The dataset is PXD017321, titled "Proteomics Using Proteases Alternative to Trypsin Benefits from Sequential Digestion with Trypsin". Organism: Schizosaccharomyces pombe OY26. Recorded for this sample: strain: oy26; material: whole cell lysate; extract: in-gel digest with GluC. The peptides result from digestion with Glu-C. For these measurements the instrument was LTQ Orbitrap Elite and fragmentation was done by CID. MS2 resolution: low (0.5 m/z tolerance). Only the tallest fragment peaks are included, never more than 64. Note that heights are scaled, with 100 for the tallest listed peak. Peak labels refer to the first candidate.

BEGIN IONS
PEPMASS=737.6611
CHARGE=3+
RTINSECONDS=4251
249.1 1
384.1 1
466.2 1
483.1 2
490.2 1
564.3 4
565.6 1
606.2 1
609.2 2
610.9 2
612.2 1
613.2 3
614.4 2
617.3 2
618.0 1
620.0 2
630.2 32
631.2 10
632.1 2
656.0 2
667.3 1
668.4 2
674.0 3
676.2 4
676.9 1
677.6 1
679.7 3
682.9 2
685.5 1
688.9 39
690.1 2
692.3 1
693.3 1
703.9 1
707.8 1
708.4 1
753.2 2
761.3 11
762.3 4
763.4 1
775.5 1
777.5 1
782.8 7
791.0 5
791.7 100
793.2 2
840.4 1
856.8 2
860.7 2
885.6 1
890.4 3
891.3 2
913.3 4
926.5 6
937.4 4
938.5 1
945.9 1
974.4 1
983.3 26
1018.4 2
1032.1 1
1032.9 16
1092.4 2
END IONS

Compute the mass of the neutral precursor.
Neutral mass = 3 × (m/z − 1.00728) = 2209.961 Da.

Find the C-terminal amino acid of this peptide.
Glutamate, i.e. E.

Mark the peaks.
630.2: y6+, 761.3: y7+ +M, 564.3: b5+, 890.4: b8+ +PND, 1092.4: b10+ +SD, 610.9: b11++ +K, 676.2: b12++ +M, 791.7: b14++ +VM, 983.3: b18++, 1032.9: b19++ +V, 688.9: b19+++, 613.2: y6-NH3+, 631.2: y6+ isotope, 762.3: y7+ isotope, 891.3: b8+ isotope

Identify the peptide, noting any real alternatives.
LTHPDPNDSDKMVMPGDNVE [secure, 99%]

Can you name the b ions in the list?
b5, b8, b10, b11, b12, b14, b18 and b19.

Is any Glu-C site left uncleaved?
Missed cleavages: none.

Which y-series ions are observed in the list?
y6 and y7.